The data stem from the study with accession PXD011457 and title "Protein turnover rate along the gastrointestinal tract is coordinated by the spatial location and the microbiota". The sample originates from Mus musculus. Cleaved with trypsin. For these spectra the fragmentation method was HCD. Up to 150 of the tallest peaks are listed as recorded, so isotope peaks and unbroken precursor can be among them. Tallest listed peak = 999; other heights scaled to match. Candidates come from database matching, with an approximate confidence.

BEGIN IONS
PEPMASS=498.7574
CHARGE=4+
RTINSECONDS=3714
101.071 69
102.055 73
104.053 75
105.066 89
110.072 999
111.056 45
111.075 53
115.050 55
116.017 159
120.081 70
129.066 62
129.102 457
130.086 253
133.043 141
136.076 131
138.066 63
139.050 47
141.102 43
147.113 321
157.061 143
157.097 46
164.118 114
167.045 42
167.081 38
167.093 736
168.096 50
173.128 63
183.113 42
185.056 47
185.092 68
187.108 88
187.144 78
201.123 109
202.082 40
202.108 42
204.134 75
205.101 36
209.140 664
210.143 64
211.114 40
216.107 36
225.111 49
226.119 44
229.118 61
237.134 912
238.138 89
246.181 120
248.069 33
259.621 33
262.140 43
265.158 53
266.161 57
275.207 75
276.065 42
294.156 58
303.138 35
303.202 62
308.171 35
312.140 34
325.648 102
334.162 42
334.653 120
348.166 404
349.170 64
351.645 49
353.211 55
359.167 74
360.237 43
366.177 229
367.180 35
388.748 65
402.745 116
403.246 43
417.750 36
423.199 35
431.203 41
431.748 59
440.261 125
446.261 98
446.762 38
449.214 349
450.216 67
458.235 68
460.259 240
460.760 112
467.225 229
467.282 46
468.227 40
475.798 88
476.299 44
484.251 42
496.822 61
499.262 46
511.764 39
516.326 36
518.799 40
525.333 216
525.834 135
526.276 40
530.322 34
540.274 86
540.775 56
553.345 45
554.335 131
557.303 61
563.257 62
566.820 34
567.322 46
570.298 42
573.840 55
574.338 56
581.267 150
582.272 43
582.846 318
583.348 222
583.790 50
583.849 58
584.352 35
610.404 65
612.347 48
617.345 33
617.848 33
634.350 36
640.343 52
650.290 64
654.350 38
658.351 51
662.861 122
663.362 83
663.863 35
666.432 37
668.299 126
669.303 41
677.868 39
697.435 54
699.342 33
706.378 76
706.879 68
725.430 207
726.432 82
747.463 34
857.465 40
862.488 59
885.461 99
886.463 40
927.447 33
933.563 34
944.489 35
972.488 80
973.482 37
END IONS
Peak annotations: y(1) at 147.113; y(2) at 246.181; y(3) at 440.261; y(4) at 553.345; y(5) at 666.432; y(7)²⁺ at 475.798; y(8)²⁺ at 525.333; y(9)²⁺ at 582.846; y(10)²⁺ at 662.861; y(11)²⁺ at 706.378; b(2) at 237.134; b(3) at 366.177; b(4) at 467.225; b(5) at 581.267; b(6) at 668.299; b(6)²⁺ at 334.653; y(1)-H2O at 129.102; y(1)-NH3 at 130.086; y(7)-NH3 at 933.563; y(7)-NH3²⁺ at 467.282; y(9)-H2O²⁺ at 573.840; y(9)-NH3²⁺ at 574.338; y(10)-NH3²⁺ at 654.350; b(3)-H2O at 348.166; b(4)-H2O at 449.214; b(4)-H2O²⁺ at 225.111; b(5)-H2O at 563.257; b(6)-H2O at 650.290; b(6)-H2O²⁺ at 325.648; a(2) at 209.140; internal VE-CO at 201.123; internal NS at 202.082; internal VE at 229.118; internal SC[+57.0215] at 248.069; internal H[+57.0215]V-CO at 266.161; internal C[+57.0215]D at 276.065; internal H[+57.0215]V at 294.156; internal LH[+57.0215] at 308.171; internal DVQR at 499.262; Imm-Q at 101.071; Imm-E at 102.055; Imm-H at 110.072; Imm-C(cam) at 133.043; Imm-H iso1 at 111.075; a(2) iso1 at 210.143; b(2) iso1 at 238.138; b(3)-H2O iso1 at 349.170; b(3) iso1 at 367.180; b(4)-H2O iso1 at 450.216; b(4) iso1 at 468.227; y(7)²⁺ iso1 at 476.299; y(8)²⁺ iso1 at 525.834; b(5) iso1 at 582.272; y(9)²⁺ iso1 at 583.348; y(9)²⁺ iso2 at 583.849; y(9)²⁺ iso3 at 584.352; y(10)²⁺ iso1 at 663.362; y(10)²⁺ iso2 at 663.863; b(6) iso1 at 669.303; y(11)²⁺ iso1 at 706.879
Possible sequences:
1. HVETNSC[+57.0215]DVQRLLH[+57.0215]VK - medium